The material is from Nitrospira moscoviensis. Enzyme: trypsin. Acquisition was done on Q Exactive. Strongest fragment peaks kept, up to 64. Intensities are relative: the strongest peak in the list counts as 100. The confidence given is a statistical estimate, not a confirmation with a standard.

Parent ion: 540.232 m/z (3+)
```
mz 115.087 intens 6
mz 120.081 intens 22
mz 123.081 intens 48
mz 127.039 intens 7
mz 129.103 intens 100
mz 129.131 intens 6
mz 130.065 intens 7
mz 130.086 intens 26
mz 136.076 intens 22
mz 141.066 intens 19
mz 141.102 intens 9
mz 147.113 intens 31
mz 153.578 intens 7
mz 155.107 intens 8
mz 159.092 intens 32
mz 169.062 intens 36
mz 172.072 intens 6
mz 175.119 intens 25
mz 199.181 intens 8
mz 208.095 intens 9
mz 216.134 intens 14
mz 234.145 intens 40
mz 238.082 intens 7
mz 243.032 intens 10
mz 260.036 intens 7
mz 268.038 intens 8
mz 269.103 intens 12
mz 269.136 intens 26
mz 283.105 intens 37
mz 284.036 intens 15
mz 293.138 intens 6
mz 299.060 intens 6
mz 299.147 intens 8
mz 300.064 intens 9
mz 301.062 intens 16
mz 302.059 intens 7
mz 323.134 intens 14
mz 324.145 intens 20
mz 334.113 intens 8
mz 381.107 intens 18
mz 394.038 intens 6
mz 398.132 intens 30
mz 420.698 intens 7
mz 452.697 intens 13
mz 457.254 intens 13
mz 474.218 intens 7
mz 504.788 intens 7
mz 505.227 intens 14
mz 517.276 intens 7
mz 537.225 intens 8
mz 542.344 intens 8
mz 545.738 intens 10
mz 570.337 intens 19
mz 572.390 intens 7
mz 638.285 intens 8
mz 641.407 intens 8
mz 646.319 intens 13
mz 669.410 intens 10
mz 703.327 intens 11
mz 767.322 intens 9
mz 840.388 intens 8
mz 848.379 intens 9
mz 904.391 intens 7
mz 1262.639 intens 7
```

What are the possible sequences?
EGNDLWHEM(+15.99)QESK
Probability: 0.99

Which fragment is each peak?
129.103,y1-H2O
130.086,y1-NH3
147.113,y1
159.092,imm. W
169.062,b2-H2O
216.134,y2-H2O
234.145,y2
283.105,b3-H2O
398.132,b4-H2O
420.698,y7-CH4SO^2
452.697,y7^2
474.218,y4-NH3
537.225,y8-NH3^2
545.738,y8^2
638.285,y5
703.327,y6-CH4SO
767.322,y6
840.388,y7-CH4SO
904.391,y7